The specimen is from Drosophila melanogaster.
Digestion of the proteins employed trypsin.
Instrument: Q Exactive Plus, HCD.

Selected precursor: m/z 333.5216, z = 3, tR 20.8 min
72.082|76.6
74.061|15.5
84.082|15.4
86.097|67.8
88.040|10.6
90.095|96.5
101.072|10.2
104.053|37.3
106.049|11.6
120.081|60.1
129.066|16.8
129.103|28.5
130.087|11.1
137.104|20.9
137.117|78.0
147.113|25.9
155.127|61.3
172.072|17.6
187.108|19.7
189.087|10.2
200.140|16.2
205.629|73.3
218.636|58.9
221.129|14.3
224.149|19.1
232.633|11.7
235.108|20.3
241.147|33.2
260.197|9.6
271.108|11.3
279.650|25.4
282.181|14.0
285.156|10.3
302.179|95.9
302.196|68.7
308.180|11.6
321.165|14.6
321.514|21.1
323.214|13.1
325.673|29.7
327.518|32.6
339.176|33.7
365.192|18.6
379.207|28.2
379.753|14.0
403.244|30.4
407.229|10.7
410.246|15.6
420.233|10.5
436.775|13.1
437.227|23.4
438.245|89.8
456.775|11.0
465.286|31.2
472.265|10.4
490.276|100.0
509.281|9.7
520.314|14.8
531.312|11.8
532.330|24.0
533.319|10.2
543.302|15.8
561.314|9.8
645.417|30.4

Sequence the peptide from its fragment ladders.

The precursor at m/z 333.5216, charge 3+, has a neutral mass of 997.543 Da.

y ladder, starting at 19.018 for water plus a proton, read from the C-terminus:
y1 155.127: +136.109 = K(+8.01)
y2 302.196: +147.069 = F
y3 403.244: +101.048 = T
y4 490.276: +87.032 = S
y5 561.314: +71.038 = A
Beyond the last y ion, up to the whole peptide (MH+): 437.24 = an unresolved gap

Series: b; read from: N-terminus; start: a proton (1.007):
b(n) 224.149: +223.142 = an unresolved gap
b(n) 339.176: +115.027 = D
b(n) 438.245: +99.069 = V
b(n) 509.281: +71.036 = A

So far the sequence reads <223.142>DVASTFK[+8.0142], with masses in place of the unread parts.

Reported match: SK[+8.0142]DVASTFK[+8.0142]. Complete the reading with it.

- SK[+8.0142]: calculated 223.141, observed 223.142
Whole peptide: calculated 997.542 Da, measured 997.543.

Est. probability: 0.99
Marked peaks: 72.082 -> V immonium | 74.061 -> T immonium | 88.040 -> D immonium | 120.081 -> F immonium | 137.117 -> y1-H2O | 155.127 -> y1 | 224.149 -> b2 | 302.196 -> y2 | 321.165 -> b3-H2O | 327.518 -> precursor-H2O 3+ | 339.176 -> b3 | 379.207 -> y7-H2O 2+ | 403.244 -> y3 | 420.233 -> b4-H2O | 438.245 -> b4 | 472.265 -> y4-H2O | 490.276 -> y4 | 509.281 -> b5 | 543.302 -> y5-H2O | 561.314 -> y5